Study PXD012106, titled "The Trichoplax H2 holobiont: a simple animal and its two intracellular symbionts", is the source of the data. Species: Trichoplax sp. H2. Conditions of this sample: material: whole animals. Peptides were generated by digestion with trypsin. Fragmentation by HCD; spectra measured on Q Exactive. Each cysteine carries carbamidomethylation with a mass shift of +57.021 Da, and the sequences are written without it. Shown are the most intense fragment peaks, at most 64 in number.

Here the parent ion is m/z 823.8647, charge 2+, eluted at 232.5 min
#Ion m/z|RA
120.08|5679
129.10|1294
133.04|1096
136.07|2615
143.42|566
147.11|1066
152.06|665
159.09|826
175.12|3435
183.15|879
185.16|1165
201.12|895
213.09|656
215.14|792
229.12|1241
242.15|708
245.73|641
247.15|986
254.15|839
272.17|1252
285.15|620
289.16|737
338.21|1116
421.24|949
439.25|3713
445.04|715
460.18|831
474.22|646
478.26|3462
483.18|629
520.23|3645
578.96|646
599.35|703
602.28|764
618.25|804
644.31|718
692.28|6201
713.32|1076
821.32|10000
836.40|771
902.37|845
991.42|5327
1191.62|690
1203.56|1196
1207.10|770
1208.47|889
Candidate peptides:
- (-17.03)-QLLTGCGIEGDACNR (confidence 99%)
Mods: cyclisation to pyroglutamate on the N-terminus
Elemental formula: C65H107N21O25S2
Mass error: -2.4 ppm
Intensity explained: 57%
Backbone bonds with an ion: 9 of 14
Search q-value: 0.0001
Source protein: Choline/carnitine acyltransferase domain-containing protein (TRIADDRAFT_21352, B3RPE6)
Residues: 290-304
Residues the ladder does not order: Q1-L3, G5-C6, G10-D11, A12-C13
Ions assigned: 175.12 (y1); 289.16 (y2); 520.23 (y4); 692.28 (y6); 821.32 (y7); 991.42 (y9); 1208.47 (y11); 338.21 (b3); 439.25 (b4); 713.32 (b7); 421.24 (b4-H2O); 478.26 (b5-H2O); 215.14 (int(LT)); 460.18 (int(CGIE)); 133.04 (immonium C(cam))